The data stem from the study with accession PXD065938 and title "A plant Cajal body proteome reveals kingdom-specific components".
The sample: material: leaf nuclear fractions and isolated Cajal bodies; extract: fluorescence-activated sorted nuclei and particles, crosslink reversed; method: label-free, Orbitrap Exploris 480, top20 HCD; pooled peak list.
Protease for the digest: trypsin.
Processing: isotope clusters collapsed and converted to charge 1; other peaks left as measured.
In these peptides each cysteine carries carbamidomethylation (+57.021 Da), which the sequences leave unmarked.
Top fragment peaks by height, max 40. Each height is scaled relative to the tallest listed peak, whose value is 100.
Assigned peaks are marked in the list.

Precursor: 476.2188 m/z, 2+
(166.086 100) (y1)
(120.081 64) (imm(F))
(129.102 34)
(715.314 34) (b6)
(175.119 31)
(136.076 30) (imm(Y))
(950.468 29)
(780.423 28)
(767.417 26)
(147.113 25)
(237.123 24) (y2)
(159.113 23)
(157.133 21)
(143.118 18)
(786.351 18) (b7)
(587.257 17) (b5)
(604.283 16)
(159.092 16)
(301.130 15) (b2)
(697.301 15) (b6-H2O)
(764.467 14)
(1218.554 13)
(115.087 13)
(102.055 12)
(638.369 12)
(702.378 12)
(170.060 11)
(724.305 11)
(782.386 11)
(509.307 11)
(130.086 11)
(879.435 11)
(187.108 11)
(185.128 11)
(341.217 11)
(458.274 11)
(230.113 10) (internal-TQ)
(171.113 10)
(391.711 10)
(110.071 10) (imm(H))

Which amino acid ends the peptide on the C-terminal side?
Residue: phenylalanine (F).

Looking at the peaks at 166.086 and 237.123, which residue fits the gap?
For a gap of 71.037, the match is alanine (A), with residue mass 71.037.

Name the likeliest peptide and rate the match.
1) YHTQGQAF [probable, 95%]

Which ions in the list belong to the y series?
y1 and y2.

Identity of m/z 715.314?
The ion at m/z 715.314 is b6, corresponding to the first 6 residues (YHTQGQ), charge 1+.

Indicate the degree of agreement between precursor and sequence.
-1.7 ppm, based on a calculated m/z of 476.2196.

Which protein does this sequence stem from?
SNU114 homolog (LOC104242211, A0A1U7Y0V7, Nicotiana sylvestris), residues 903 to 910 (not unique: other genes encoding it, 2).